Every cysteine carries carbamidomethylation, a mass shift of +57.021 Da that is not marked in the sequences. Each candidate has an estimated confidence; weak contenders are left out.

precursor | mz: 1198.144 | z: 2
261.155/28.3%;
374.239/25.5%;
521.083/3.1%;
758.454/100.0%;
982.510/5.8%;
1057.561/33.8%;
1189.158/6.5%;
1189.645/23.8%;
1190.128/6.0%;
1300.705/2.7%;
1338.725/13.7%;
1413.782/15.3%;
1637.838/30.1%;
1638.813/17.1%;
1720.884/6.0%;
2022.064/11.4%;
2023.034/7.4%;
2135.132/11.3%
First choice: RFEVLIPSDGSVISGYTTVINK
Match confidence: very likely, 90%
Modifications: none
Intensity explained: 88%
Bond coverage: 6 of 21
Observed mass: 2394.273 Da
Order not shown by the fragments: R1-I6, P7-D9, G10-I13, S14-Y16, T17-V19, N21-K22
Annotated peaks:
261.155/28.3% (y2);
374.239/25.5% (y3);
521.083/3.1% (?);
758.454/100.0% (b6);
982.510/5.8% (y9);
1057.561/33.8% (b9);
1189.158/6.5% (?);
1189.645/23.8% (parent-NH3^2);
1190.128/6.0% (?);
1300.705/2.7% (?);
1338.725/13.7% (y13);
1413.782/15.3% (b13);
1637.838/30.1% (y16);
1638.813/17.1% (?);
1720.884/6.0% (b16);
2022.064/11.4% (b19);
2023.034/7.4% (?);
2135.132/11.3% (b20)

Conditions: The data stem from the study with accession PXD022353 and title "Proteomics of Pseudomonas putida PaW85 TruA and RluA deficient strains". Taxonomy: Pseudomonas putida KT2440. The sample: strain: PaW85 (KT2440 isogenic); material: whole cells; genotype: truA deletion; medium: M9 glucose + casamino acids; time: mid-log phase. Protease for the digest: trypsin. The measurements were made on LTQ Orbitrap XL.